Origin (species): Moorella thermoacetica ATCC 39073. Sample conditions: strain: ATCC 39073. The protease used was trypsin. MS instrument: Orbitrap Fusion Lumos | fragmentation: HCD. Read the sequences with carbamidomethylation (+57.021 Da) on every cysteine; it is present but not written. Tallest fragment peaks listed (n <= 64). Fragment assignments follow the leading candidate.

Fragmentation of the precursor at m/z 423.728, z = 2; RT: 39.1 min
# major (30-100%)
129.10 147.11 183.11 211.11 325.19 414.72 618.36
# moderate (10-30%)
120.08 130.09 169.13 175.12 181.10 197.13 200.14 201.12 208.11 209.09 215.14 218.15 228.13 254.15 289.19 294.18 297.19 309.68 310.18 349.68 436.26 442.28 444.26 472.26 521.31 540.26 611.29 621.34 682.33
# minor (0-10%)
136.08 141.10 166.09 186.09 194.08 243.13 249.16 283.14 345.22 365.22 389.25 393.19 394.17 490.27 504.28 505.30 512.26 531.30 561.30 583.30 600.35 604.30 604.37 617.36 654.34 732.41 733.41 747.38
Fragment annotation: 147.11 is y1 | 218.15 is y2 | 289.19 is y3 | 436.26 is y4 | 621.34 is y6 | 283.14 is b3 | 129.10 is y1-18 | 130.09 is y1-17 | 200.14 is y2-18 | 201.12 is y2-17 | 208.11 is b2-18 | 209.09 is b2-17 | 393.19 is b4-18 | 394.17 is b4-17 | 540.26 is b5-18 | 611.29 is b6-18 | 682.33 is b7-18 | 414.72 is precursor-18(2+) | 120.08 is immonium F
Plausible peptides:
  QPGQFAAK: 99%
Chemical formula: C38H59N11O11; Bonds covered: 6 of 7; Residues whose order the peaks leave open: Q1-P2